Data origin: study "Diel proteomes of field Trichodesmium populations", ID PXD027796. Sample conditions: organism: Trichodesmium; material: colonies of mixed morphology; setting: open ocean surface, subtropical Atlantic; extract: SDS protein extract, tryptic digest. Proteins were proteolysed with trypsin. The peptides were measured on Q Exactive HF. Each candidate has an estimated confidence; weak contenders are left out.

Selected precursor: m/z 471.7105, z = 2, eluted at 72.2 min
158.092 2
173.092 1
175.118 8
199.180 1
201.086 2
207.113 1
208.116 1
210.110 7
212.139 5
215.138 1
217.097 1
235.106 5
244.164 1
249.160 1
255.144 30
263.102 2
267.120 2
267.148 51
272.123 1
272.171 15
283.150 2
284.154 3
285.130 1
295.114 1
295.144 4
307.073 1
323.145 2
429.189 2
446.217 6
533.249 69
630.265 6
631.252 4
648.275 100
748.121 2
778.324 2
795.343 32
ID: FFDSC[+71.0371]PR
Confidence: 90%
Calculated mass: 941.4065 Da
Neutral mass: 941.406 Da
Order taken from the database: none
Fragment annotation:
158.092: y1-NH3+
175.118: y1+
235.106: int(FD-CO)
255.144: y2-NH3+
263.102: int(FD)
267.148: a2+
272.171: y2+
295.144: b2+
429.189: y3-NH3+
446.217: y3+
533.249: y4+
630.265: y5-H2O+
631.252: y5-NH3+
648.275: y5+
795.343: y6+